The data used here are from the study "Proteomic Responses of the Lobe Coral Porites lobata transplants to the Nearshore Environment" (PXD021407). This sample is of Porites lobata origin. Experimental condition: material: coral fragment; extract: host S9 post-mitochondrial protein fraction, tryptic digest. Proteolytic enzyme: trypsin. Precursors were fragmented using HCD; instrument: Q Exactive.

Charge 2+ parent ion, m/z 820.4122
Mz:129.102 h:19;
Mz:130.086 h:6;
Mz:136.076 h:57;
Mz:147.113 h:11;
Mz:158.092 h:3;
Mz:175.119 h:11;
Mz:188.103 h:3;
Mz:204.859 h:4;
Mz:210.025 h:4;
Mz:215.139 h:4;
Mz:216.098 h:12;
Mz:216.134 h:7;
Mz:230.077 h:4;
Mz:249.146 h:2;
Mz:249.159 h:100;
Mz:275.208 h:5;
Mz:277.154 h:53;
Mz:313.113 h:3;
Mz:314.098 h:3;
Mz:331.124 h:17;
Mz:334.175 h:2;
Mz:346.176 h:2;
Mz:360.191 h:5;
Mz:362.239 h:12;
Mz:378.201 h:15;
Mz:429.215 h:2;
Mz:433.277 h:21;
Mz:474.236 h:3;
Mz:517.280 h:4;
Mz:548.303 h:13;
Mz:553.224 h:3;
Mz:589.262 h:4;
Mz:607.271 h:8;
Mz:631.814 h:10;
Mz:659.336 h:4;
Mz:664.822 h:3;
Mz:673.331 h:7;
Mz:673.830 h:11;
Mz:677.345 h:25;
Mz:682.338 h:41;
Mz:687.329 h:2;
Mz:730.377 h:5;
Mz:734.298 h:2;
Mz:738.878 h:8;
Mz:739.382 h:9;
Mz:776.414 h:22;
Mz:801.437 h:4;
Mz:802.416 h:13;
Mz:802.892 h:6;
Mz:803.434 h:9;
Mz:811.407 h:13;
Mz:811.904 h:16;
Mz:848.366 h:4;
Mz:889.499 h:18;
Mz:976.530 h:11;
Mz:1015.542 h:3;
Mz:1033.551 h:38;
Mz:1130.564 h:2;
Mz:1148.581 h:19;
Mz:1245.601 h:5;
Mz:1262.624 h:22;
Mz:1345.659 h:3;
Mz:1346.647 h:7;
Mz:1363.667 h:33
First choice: YLTNDGSLVEDASKK
Chance of being right: 0.99
Mods: none
Formula: C70H114N18O27
Mass error: -0.1 ppm
Share of listed intensity explained: 90%
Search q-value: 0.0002
From protein: Fascin-like domain-containing protein (PLOB_00005541, A0ABN8QFW9)
Position in protein: 200-214
Organism: Porites lobata
Measured neutral mass: 1638.810 Da
Residues the ladder does not order: none
Labelled peaks: 129.102 is y1-18 | 130.086 is y1-17 | 136.076 is imm. Y | 147.113 is y1 | 188.103 is int TN-28 | 215.139 is int LT | 216.098 is int TN | 216.134 is int SK | 230.077 is int ND | 249.159 is a2 | 275.208 is y2 | 277.154 is b2 | 313.113 is int TND-18 | 331.124 is int TND | 360.191 is b3-18 | 362.239 is y3 | 378.201 is b3 | 433.277 is y4 | 474.236 is b4-18 | 517.280 is y10^2 | 548.303 is y5 | 589.262 is b5-18 | 607.271 is b5 | 631.814 is y12^2 | 659.336 is y6-18 | 673.331 is y13-18^2 | 673.830 is y13-17^2 | 677.345 is y6 | 682.338 is y13^2 | 734.298 is b7-17 | 738.878 is y14^2 | 739.382 is y14^2+i | 776.414 is y7 | 811.407 is parent-18^2 | 811.904 is parent-17^2 | 889.499 is y8 | 976.530 is y9 | 1015.542 is y10-18 | 1033.551 is y10 | 1130.564 is y11-18 | 1148.581 is y11 | 1245.601 is y12-17 | 1262.624 is y12 | 1345.659 is y13-18 | 1346.647 is y13-17 | 1363.667 is y13